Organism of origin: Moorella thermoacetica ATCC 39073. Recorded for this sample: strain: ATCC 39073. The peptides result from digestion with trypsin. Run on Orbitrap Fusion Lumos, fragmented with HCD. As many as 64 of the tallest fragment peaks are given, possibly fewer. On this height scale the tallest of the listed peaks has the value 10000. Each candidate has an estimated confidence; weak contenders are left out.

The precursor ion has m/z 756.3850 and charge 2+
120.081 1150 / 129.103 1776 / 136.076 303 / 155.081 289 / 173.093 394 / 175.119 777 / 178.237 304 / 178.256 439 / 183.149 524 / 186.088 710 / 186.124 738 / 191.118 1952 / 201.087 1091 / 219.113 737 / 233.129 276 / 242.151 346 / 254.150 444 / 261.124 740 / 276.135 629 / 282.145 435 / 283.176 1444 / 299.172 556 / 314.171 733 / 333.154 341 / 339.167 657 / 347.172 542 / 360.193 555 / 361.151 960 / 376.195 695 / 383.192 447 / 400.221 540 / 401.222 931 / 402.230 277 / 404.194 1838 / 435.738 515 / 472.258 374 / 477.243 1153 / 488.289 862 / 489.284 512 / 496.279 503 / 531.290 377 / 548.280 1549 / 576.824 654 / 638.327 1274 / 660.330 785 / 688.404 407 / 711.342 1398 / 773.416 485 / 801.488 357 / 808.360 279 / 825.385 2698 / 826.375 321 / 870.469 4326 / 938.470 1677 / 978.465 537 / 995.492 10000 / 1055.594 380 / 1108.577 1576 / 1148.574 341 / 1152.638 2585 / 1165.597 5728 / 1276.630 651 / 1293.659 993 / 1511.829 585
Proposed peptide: AFQGIGLNYATSNR [99%]
Chemical formula: C66H102N20O21
Error: +1.7 ppm
Matched intensity: 60%
Precursor neutral mass: 1510.755 Da
Labelled peaks: 995.492 = y9, 1165.597 = y11, 825.385 = y7, 191.118 = a2, 404.194 = b4, 938.470 = y8, 1108.577 = y10, 548.280 = y5, 711.342 = y6, 638.327 = y12-H2O++, 477.243 = y4, 120.081 = F immonium, 1293.659 = y12, 175.119 = y1, 219.113 = b2, 186.088 = internal QG, 376.195 = y3, 1276.630 = y12-NH3, 276.135 = internal FQ, 299.172 = internal QGI, 347.172 = b3, 978.465 = y9-NH3, 173.093 = internal AT, 333.154 = internal FQG, 1148.574 = y11-NH3, 136.076 = Y immonium, 155.081 = internal AT-H2O, 808.360 = y7-NH3